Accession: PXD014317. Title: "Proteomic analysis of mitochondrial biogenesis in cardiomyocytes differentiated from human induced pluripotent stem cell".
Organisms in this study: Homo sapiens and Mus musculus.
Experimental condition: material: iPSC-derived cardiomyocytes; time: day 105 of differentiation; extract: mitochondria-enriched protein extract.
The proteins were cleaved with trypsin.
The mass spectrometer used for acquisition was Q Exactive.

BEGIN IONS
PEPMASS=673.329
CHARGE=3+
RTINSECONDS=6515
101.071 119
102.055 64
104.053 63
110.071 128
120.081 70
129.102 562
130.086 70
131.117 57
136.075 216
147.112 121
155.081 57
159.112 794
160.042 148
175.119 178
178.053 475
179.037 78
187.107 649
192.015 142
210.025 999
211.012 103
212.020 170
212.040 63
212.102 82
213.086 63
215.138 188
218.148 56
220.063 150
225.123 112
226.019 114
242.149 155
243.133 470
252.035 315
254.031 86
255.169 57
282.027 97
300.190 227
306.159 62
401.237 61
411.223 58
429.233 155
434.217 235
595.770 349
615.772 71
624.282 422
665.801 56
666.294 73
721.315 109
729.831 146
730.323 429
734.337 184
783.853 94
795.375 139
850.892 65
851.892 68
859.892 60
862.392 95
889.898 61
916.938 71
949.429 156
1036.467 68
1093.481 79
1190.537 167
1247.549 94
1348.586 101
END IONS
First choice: SVLELQTGPGSSQHYGAMR (prob. 0.99)
Modified residues: none | Formula: C85H136N26O29S | Protein: Xin actin-binding repeat-containing protein 1 (XIRP1, Q702N8) | Neutral mass: 2016.965 Da
Assigned peaks: 159.112 a_2, 187.107 b_2, 243.133 internal LE, 730.323 y_14-17(2+), 624.282 y_12(2+), 595.770 y_11(2+), 434.217 y_4, 300.190 b_3, 136.075 Imm-Y, 215.138 internal LE-28, 734.337 y_6, 175.119 y_1, 1190.537 y_11, 949.429 y_8, 429.233 b_4, 242.149 internal LQ, 729.831 y_14-18(2+), 795.375 y_15(2+), 110.071 Imm-H, 101.071 Imm-Q, 225.123 internal LE-18, 862.392 y_7, 1247.549 y_12, 212.102 internal GPG, 1093.481 y_10, 666.294 y_13-17(2+), 615.772 y_12-17(2+), 1036.467 y_9, 850.892 y_16-18(2+), 102.055 Imm-E, 104.053 Imm-M, 306.159 y_2, 401.237 a_4, 859.892 y_16(2+), 411.223 b_4-18, 155.081 internal GP, 665.801 y_13-18(2+)